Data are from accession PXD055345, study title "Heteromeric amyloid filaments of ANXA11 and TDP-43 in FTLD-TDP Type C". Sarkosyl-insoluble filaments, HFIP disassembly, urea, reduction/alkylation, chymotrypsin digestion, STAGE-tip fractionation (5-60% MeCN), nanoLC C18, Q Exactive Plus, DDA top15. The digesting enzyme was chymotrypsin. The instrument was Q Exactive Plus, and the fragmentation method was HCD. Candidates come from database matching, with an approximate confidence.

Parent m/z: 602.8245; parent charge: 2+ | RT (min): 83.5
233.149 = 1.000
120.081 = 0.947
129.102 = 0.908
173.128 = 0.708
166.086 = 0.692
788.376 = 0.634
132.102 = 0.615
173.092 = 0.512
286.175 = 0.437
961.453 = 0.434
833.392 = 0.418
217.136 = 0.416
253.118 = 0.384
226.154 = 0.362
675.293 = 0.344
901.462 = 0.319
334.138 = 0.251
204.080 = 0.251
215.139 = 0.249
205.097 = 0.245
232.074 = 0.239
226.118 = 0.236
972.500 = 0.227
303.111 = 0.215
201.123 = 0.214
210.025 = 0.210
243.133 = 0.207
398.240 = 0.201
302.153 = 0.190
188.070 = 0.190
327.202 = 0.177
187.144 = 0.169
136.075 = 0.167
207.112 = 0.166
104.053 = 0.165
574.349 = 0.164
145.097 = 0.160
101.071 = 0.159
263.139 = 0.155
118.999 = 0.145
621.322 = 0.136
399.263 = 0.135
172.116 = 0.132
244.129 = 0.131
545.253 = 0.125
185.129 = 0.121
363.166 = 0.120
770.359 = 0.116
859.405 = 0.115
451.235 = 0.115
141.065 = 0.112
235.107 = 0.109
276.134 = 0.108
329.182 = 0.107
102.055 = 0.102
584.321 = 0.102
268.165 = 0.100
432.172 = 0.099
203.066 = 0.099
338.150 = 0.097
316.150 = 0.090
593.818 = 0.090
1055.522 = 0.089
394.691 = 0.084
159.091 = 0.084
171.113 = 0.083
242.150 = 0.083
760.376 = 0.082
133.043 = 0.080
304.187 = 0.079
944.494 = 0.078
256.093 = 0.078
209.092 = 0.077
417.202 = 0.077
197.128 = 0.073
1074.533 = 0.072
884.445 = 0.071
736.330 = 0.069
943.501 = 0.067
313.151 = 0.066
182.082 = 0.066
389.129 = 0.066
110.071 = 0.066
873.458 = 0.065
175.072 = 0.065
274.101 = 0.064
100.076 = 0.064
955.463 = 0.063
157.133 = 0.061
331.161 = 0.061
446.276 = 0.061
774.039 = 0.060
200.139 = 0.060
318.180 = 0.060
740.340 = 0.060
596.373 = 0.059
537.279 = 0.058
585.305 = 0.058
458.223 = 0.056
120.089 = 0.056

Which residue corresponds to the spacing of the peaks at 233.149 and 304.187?
Gap of 71.038 observed, consistent with residue mass 71.037 for alanine (A).

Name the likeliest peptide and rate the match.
{"DKSSEQILATL": 0.99}

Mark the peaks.
132.102 = y1; 233.149 = y2; 304.187 = y3; 244.129 = b2; 331.161 = b3; 675.293 = b6; 338.150 = b6^2; 788.376 = b7; 394.691 = b7^2; 901.462 = b8; 451.235 = b8^2; 972.500 = b9; 537.279 = b10^2; 215.139 = y2-H2O; 286.175 = y3-H2O; 399.263 = y4-H2O; 943.501 = y9-H2O; 944.494 = y9-NH3; 226.118 = b2-H2O; 313.151 = b3-H2O; 593.818 = p-H2O^2; 432.172 = int SSEQ; 458.223 = int SEQI; 101.071 = imm(Q); 102.055 = imm(E)

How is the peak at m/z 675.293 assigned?
The ion observed at m/z 675.293 is b6. It represents the first 6 residues (DKSSEQ), charge 1+.

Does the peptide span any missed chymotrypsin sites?
The enzyme failed to cut after L8, giving a count of 1.